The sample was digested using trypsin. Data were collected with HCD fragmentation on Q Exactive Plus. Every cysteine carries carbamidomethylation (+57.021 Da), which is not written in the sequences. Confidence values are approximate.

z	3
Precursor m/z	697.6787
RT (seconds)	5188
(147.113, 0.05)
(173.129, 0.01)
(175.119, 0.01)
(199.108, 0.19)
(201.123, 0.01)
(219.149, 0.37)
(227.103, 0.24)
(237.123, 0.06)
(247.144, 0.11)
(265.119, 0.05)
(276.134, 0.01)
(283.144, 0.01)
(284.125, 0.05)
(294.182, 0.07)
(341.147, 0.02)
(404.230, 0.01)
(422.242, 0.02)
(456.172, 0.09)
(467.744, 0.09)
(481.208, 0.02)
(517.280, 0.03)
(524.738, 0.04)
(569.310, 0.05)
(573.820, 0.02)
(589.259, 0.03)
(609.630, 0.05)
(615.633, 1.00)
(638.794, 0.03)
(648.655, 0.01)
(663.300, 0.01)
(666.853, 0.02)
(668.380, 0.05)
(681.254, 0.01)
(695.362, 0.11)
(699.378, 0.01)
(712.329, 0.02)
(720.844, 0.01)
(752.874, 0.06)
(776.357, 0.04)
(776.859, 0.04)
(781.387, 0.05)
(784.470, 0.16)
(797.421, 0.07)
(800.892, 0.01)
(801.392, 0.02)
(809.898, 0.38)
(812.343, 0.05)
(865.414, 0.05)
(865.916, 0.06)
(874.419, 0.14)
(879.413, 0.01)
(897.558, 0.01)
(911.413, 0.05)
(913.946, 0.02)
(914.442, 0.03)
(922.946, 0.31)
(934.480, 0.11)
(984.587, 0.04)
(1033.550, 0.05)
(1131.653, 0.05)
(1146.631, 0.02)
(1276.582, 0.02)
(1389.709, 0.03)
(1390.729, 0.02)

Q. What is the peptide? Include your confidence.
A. FVPEGGN[Deamidated]GGEIVHEVFQFK 99%

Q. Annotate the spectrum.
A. y1 = 147.11, PE-CO internal = 199.11, a2 = 219.15, PE internal = 227.10, b2 = 247.14, FQ internal = 276.13, PEG internal = 284.13, y2 = 294.18, PEGG internal = 341.15, y3-H2O = 404.23, y3 = 422.24, PEGGN[Deamidated] internal = 456.17, y7 2+ = 467.74, y8 2+ = 517.28, y4 = 569.31, y9 2+ = 573.82, y17 3+ = 615.63, y18 3+ = 648.66, y11 2+ = 666.85, y5 = 668.38, y12 2+ = 695.36, b14 2+ = 712.33, y13 2+ = 752.87, y14 2+ = 781.39, y6 = 797.42, y15-H2O 2+ = 800.89, y15-NH3 2+ = 801.39, y15 2+ = 809.90, y16-H2O 2+ = 865.41, y16-H2O 2+ 13C = 865.92, y16 2+ = 874.42, y17-H2O 2+ = 913.95, y17-H2O 2+ 13C = 914.44, y17 2+ = 922.95, y7 = 934.48, y8 = 1033.55, y9 = 1146.63, y12 = 1389.71